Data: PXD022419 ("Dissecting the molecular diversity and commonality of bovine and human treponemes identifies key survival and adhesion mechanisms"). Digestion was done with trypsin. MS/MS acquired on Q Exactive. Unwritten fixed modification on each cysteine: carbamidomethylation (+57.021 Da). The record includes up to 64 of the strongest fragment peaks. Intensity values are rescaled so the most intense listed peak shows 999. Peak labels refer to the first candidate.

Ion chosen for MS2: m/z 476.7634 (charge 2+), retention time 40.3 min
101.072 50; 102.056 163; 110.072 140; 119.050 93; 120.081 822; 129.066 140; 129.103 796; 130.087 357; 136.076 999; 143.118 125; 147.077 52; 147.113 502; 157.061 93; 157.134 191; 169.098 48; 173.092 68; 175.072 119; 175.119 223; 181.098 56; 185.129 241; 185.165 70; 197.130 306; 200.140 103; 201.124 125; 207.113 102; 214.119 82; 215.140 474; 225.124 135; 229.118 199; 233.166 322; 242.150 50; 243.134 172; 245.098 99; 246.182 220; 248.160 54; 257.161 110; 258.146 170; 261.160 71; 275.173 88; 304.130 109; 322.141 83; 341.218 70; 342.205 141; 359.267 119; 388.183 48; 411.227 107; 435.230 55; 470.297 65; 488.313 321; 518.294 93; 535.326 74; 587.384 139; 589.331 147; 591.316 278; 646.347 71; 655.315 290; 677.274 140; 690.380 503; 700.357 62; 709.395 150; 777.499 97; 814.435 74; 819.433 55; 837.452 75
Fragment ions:
y(1) 147.11
y(2) 248.16
y(3) 411.23
y(5) 655.32
b(2) 185.13
y(1)-H2O 129.10
y(1)-NH3 130.09
y(5)-CH4SO 591.32
a(2) 157.13
Imm-Y 136.08
Best candidate: IAIPM[Oxidation]YTK
Match probability: 85%
Other candidates: ELSSFIQK as its M+1 isotope 5%
Mods: oxidation on M5 | Formula: C44H73N9O12S | Share of listed intensity explained: 33% | Bonds covered: 5 of 7 | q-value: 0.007 | Residues whose order the peaks leave open: I1-A2, P4-M5